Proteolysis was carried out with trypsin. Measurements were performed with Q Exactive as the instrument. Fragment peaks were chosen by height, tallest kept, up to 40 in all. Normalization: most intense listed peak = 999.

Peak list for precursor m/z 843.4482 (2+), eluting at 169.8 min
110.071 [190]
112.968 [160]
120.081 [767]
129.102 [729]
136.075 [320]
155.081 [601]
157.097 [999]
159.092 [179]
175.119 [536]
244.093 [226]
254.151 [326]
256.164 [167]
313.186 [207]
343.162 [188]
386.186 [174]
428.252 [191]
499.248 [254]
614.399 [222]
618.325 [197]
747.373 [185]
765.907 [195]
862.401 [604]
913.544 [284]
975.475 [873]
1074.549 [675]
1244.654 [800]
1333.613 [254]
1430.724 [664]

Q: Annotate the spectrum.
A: 175.119: y1 +R, 618.325: y4 +WKE, 747.373: y5 +E, 862.401: y6 +D, 975.475: y7 +I, 1074.549: y8 +V, 1244.654: y10 +GL, 1430.724: y12 +GE, 157.097: b1 +(carb)-I, 256.164: b2 +V, 313.186: b3 +G, 499.248: b5 +EG, 129.102: a1, 244.093: internal GEG, 343.162: internal VGEG, 159.092: imm W

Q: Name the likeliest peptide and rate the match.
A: (carb)-IVGEGLVIDEWKER
Confidence in the match: high

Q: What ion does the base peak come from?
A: Ion b1 is the peak at m/z 157.097: the first residue (I), charge 1+.

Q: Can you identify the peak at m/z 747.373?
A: m/z 747.373 = y5; the last 5 residues (EWKER), charge 1+.

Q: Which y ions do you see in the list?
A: y1, y4, y5, y6, y7, y8, y10 and y12.